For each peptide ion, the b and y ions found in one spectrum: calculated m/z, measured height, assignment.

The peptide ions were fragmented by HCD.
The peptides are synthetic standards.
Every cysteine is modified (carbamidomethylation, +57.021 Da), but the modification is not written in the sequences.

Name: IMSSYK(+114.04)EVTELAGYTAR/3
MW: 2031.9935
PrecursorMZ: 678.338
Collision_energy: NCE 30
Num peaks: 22
175.119 7 y1
245.132 21 b2
246.156 3 y2
332.164 4 b3
347.204 10 y3
510.267 15 y4
567.289 100 y5
638.326 78 y6
641.803 3 b10^2
726.378 8 y12^2
751.410 38 y7
807.910 5 y13^2
824.397 4 b6
880.452 26 y8
894.942 8 y15^2
953.440 9 b7
960.462 4 y16^2
981.500 40 y9
1052.508 5 b8
1080.568 17 y10
1209.611 17 y11
1282.598 4 b10

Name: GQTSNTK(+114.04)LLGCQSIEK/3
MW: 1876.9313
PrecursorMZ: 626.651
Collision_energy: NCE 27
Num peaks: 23
147.113 11 y1
186.087 29 b2
276.155 8 y2
287.135 7 b3
382.684 3 y6^2
389.239 3 y3
411.195 3 y7^2
467.737 9 y8^2
476.271 9 y4
524.279 3 y9^2
604.330 7 y5
645.348 8 y10^2
695.872 8 y11^2
752.893 10 y12^2
764.361 15 y6
796.409 16 y13^2
821.382 100 y7
831.396 7 b7
846.933 38 y14^2
934.466 48 y8
944.480 12 b8
1047.550 26 y9
1289.688 6 y10

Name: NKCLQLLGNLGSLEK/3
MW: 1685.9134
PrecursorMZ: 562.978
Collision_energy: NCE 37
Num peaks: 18
147.113 18 y1
267.150 6 y5^2
276.155 19 y2
322.663 7 b5^2
389.239 19 y3
403.176 20 b3
476.271 21 y4
516.260 30 b4
533.293 90 y5
644.318 63 b5
646.377 30 y6
757.403 67 b6
760.420 17 y7
817.441 100 y8
927.508 6 b8
930.525 20 y9
1041.551 3 b9
1043.609 7 y10

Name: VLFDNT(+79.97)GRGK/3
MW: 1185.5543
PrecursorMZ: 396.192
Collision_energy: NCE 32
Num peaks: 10
147.113 70 y1
204.134 44 y2
209.132 14 y4^2
213.160 55 b2
360.235 10 y3
417.257 100 y4
487.708 32 y8^2
544.250 10 y9^2
827.341 39 y7
974.409 6 y8

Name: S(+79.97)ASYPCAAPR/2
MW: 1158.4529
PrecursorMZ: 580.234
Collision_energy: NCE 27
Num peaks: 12
175.119 1 y1
239.043 7 b2
272.172 6 y2
326.075 9 b3
336.168 18 y6^2
343.209 5 y3
414.246 3 y4
417.700 12 y7^2
574.277 6 y5
671.329 100 y6
834.393 16 y7
921.425 6 y8